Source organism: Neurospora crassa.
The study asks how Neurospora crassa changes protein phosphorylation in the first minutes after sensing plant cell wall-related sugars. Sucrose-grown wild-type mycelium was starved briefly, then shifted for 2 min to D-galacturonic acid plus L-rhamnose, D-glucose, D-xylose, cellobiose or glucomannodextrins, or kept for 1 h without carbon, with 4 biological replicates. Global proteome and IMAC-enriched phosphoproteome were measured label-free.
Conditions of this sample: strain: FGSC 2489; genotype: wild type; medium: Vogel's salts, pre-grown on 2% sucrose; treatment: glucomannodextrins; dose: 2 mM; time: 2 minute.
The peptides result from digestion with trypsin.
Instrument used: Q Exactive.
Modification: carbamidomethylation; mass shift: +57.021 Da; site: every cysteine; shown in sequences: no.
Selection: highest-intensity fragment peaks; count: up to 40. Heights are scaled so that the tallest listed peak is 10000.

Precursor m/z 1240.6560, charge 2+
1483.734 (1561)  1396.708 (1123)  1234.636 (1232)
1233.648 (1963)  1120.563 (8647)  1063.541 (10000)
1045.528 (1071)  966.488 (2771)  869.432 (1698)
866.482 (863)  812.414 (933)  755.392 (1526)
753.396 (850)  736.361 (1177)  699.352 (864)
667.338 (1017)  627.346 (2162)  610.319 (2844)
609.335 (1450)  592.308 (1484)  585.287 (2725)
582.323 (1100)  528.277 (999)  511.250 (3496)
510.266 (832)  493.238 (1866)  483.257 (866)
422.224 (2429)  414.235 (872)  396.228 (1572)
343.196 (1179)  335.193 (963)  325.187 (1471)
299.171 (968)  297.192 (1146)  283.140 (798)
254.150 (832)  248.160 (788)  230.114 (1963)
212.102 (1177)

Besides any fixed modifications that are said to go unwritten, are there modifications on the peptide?
None to report.

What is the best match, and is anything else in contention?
{"AGTLANVGSILSYLGPPGGGLYSSTK": 0.99}

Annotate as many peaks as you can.
212.102,b3-H2O
230.114,b3
248.160,y2
299.171,internal LAN
325.187,b4-H2O
335.193,y3
343.196,b4
396.228,b5-H2O
414.235,b5
422.224,y4
510.266,b6-H2O
511.250,b6-NH3
528.277,b6
585.287,y5
609.335,b7-H2O
610.319,b7-NH3
627.346,b7
667.338,b8-NH3
755.392,y7
812.414,y8
869.432,y9
966.488,y10
1045.528,y11-H2O
1063.541,y11
1120.563,y12
1233.648,y13
1396.708,y14
1483.734,y15

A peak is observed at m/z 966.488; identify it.
Peak at m/z 966.488, assigned y10: the last 10 residues (PGGGLYSSTK), charge 1+.